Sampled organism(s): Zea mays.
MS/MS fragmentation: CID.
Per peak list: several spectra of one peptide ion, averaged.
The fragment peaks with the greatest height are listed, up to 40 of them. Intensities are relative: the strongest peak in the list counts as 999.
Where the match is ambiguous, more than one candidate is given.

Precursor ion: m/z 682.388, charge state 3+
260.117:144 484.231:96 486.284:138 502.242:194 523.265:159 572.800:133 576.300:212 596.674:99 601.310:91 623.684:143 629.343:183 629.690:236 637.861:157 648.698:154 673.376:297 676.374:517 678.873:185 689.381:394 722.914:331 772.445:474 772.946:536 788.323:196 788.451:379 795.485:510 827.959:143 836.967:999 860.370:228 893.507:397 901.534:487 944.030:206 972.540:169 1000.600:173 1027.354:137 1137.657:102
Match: TGTIEVVAHHVLVLNSVTR (prob. 99%)
Molecular formula: C90H153N27O27
Theoretical neutral mass: 2044.1429 Da
Residues the ladder does not order: N15-R19
Interpreted peaks:
576.30  y5
689.38  y6
788.45  y7
901.53  y8
1000.60  y9
1137.66  y10
637.86  y11++
673.38  y12++
722.91  y13++
772.45  y14++
836.97  y15++
893.51  y16++
944.03  y17++
629.69  y17+++
972.54  y18++
648.70  y18+++
260.12  b3
502.24  b5
601.31  b6
523.27  b10++
572.80  b11++
629.34  b12++
678.87  b13++
827.96  y15-H2O++
484.23  b5-H2O
676.37  precursor-H2O+++
772.95  y14++ isotope